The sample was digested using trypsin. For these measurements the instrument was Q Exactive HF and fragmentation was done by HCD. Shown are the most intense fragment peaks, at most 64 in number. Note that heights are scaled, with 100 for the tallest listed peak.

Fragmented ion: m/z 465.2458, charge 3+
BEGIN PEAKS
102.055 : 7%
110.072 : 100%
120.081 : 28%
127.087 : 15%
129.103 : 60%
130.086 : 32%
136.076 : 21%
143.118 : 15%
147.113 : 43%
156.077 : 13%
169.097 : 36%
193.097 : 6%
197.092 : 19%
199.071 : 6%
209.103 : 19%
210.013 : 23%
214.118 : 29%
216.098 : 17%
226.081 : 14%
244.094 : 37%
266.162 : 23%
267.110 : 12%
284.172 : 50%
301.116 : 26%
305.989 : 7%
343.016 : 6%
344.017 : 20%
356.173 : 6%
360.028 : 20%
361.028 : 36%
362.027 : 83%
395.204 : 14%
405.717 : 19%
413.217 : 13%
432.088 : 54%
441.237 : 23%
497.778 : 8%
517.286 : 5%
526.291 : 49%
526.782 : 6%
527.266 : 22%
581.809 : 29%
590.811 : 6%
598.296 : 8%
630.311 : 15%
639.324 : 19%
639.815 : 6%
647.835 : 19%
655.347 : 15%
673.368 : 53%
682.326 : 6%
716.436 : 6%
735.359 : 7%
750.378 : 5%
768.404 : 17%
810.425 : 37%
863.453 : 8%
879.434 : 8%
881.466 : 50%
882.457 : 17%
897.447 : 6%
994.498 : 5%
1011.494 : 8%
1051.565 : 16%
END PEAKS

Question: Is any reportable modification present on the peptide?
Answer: No modification to report.

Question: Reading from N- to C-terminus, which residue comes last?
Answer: Lysine, written K.

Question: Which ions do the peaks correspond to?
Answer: 147.113 = y1 +K | 284.172 = y2 +H | 413.217 = y3 +E | 673.368 = y5 +FL | 810.425 = y6 +H | 405.717 = y6++ | 881.466 = y7 +A | 441.237 = y7++ | 497.778 = y8++ +I | 1051.565 = y9 +G | 590.811 = y10++ +E | 647.835 = y11++ +N | 214.118 = b2 +VN | 129.103 = y1-H2O | 130.086 = y1-NH3 | 266.162 = y2-H2O | 395.204 = y3-H2O | 863.453 = y7-H2O | 517.286 = y9-H2O++ | 581.809 = y10-H2O++ | 639.324 = y11-NH3++ | 197.092 = b2-NH3 | 209.103 = AH internal | 216.098 = NE-CO internal | 226.081 = NE-H2O internal | 244.094 = NE internal | 267.110 = EH internal | 301.116 = NEG internal | 356.173 = AHF internal | 527.266 = HFLE internal | 102.055 = immonium E | 110.072 = immonium H | 120.081 = immonium F

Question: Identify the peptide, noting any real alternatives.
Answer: {"VNEGIAHFLEHK": 0.99}

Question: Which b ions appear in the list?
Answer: b2.

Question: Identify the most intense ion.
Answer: The ion immonium H accounts for m/z 110.072: the immonium ion of histidine.